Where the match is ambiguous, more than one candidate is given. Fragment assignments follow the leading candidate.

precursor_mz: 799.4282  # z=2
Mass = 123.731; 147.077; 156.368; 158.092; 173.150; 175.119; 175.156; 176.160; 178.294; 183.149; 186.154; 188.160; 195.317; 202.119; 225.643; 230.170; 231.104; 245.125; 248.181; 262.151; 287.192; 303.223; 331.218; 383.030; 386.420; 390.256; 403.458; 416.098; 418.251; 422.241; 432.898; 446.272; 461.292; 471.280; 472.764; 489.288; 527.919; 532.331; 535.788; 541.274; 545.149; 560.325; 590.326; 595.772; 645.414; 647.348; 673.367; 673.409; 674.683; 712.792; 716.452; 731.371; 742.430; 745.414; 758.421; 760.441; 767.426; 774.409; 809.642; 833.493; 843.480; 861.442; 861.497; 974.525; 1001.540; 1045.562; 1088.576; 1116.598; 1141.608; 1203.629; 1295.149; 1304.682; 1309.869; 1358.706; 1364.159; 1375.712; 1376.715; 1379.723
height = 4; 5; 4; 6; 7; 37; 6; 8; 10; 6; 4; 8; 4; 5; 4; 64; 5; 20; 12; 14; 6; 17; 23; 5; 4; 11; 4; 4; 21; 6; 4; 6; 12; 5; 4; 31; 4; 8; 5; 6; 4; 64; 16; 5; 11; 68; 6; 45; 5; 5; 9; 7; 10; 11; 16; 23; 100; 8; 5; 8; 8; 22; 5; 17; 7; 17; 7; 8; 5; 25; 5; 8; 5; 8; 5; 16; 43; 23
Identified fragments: 175.119 y1, 262.151 y2, 446.272 y4, 590.326 y6, 331.218 b1, 418.251 b2, 489.288 b3, 560.325 b4, 673.409 b5, 760.441 b6, 861.497 b7, 158.092 y1-NH3, 245.125 y2-NH3, 673.367 y7-CH4SO, 774.409 y8-CH4SO, 861.442 y9-CH4SO, 974.525 y10-CH4SO, 1045.562 y11-CH4SO, 1116.598 y12-CH4SO, 1203.629 y13-CH4SO, 471.280 b3-H2O, 742.430 b6-H2O, 843.480 b7-H2O, 1088.576 b10-CH4SO, 303.223 a1, 390.256 a2, 461.292 a3, 532.331 a4, 645.414 a5, 833.493 a7, 767.426 precursor-CH4SO++, 230.170 cleaved tag
Peptide: [TMT6plex]-TSAALSTM[Oxidation]GSAISR [99%]
Mods: a TMT 6/10/11-plex tag on the N-terminus and oxidation on M8
Molecular formula: C62[13C]4H117N18[15N]O24S
Calculated monoisotopic mass: 1596.8344 Da
Precursor mass error: +4.7 ppm
Explained intensity: 63%
Backbone bonds with an ion: 11 of 13
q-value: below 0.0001
From protein: Tumor protein D54 (Tpd52l2, Q9CYZ2)
Position in protein: 140-153
Observed mass: 1596.842 Da
Order not shown by the fragments: G9-S10, A11-I12

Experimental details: Material from Mus musculus was analysed. Sample conditions: material: spinal cord, Triton X-100 insoluble fraction; extract: 0.5% Triton X-100 insoluble fraction. Enzyme used for proteolysis: trypsin. Instrument used: Orbitrap Fusion Lumos.